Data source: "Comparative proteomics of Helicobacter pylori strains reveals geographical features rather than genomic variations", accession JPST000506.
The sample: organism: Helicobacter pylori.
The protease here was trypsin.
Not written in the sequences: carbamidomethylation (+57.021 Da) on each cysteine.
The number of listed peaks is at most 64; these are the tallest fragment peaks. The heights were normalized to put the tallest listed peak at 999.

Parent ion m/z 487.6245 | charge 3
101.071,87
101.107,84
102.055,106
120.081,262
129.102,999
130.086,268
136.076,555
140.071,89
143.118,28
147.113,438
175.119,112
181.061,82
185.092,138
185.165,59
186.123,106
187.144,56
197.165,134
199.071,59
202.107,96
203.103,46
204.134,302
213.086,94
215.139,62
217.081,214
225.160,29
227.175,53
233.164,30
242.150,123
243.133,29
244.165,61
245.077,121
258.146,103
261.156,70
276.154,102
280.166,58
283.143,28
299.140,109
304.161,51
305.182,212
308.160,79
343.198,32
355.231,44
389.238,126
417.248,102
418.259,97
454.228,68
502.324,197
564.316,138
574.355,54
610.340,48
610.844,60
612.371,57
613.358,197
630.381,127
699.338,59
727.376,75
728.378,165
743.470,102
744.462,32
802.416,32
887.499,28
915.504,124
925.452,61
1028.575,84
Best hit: KLVNRFEGVLTGK (prob. 99%)
Mods: none | Calculated monoisotopic mass: 1459.8511 Da | Precursor error: +0.4 ppm | Intensity explained: 39% | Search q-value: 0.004 | Protein: NADP-specific glutamate dehydrogenase (gdhA, P55990) | Residues: 181-193 | Protein's organism: Helicobacter pylori | Residues whose order the peaks leave open: K1-L2, V3-E7, G8-L10
Labelled peaks: 101.107 a1, 102.055 imm E, 120.081 imm F, 129.102 y1-18, 130.086 y1-17, 147.113 y1, 186.123 y2-18, 204.134 y2, 225.160 b2-17, 305.182 y3, 343.198 y7-18^2, 574.355 y6, 610.340 y11^2, 610.844 y11^2 iso1, 887.499 b7
Likely interfering peptide: ETIQLLEK [z=2] - 276.154 y2, 389.238 y3, 502.324 y4, 630.381 y5, 743.470 y6